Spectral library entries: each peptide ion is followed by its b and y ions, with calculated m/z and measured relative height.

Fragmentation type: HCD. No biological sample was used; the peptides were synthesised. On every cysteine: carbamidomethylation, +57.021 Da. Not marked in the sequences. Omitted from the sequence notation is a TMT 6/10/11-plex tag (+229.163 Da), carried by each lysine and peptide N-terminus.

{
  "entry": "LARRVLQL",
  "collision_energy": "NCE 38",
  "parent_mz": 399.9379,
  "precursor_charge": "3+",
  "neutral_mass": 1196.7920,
  "mass_to_charge": [469.827,132.102,343.254,363.750,414.291,285.700,413.285,428.280,260.160,533.856,570.393,628.414],
  "y": [100,58,37,34,18,16,16,13,8,8,5,5],
  "label": ["b6++","y1+","b1+","b4++","b2+","b3++","b5++","y7++","y2+","b7++","b3+","y5+"]
}

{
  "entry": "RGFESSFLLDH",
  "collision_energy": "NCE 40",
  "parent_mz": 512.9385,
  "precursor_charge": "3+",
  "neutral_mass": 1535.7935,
  "mass_to_charge": [156.077,520.772,447.238,271.104,1040.536,577.314,893.468,360.206,403.722,384.188,691.369,386.271,1153.620,497.272,719.404,806.436,193.639,295.684,590.361,633.856],
  "y": [100,45,37,26,17,16,15,9,6,5,5,4,4,2,2,2,1,1,1,1],
  "label": ["y1+","b7++","b6++","y2+","b7+","b8++","b6+","b4++","b5++","y3+","b10++","b1+","b8+","y4+","b4+","b5+","b1++","b3++","b3+","b9++"]
}

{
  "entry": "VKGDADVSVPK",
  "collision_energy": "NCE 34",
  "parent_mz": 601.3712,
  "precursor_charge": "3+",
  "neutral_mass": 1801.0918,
  "mass_to_charge": [473.328,522.808,429.776,615.858,572.342,237.168,659.429,376.276,665.393,758.497,465.295,329.239,944.561,343.752,737.438,1044.609,372.263,858.545,1143.677,1230.709,1329.778],
  "y": [100,81,56,35,19,15,12,10,9,7,5,4,4,3,3,2,1,1,1,1,1],
  "label": ["y2+","b6++","b4++","b8++","b7++","y2++","y4+","y1+","b9++","y5+","b5++","b1+","y7+","b2++","y10++","b6+","b3++","b4+","b7+","b8+","b9+"]
}

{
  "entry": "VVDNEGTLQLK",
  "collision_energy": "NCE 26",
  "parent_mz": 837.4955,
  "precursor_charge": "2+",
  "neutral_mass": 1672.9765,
  "mass_to_charge": [543.334,329.239,1131.657,376.276,1345.752,888.572,786.419,1246.684,428.307,489.360,1185.631,1298.715,617.418,944.489,1057.573,730.502,657.377,1017.614,831.550,843.441,673.380],
  "y": [100,81,76,55,52,37,32,31,30,29,28,28,26,18,17,13,12,11,7,7,4],
  "label": ["b3+","b1+","y8+","y1+","y10+","y6+","b5+","y9+","b2+","y2+","b9+","b10+","y3+","b7+","b8+","y4+","b4+","y7+","y5+","b6+","y10++"]
}

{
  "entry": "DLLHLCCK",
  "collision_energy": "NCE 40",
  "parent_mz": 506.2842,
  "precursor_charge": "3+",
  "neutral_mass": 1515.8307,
  "mass_to_charge": [571.365,458.281,696.337,345.197,536.306,376.276,354.716,809.421,708.424,348.672,473.744,411.258,946.480,821.508],
  "y": [100,64,38,31,29,20,15,15,12,3,3,2,2,1],
  "label": ["b3+","b2+","y3+","b1+","y2+","y1+","b4++","y4+","b4+","y3++","y5++","b5++","y5+","b5+"]
}

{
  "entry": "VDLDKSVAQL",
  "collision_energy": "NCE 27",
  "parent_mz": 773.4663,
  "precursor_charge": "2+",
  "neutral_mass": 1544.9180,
  "mass_to_charge": [707.919,643.890,608.371,672.377,874.556,444.266,1102.667,329.239,558.837,515.321,1217.694,989.583,260.160,1286.772,331.198,557.350,1215.735],
  "y": [100,56,42,39,31,27,15,12,11,8,7,5,4,4,3,3,3],
  "label": ["b9++","b8++","b7++","b4+","y6+","b2+","y8+","b1+","b6++","b5++","y9+","y7+","y2+","b8+","y3+","b3+","b7+"]
}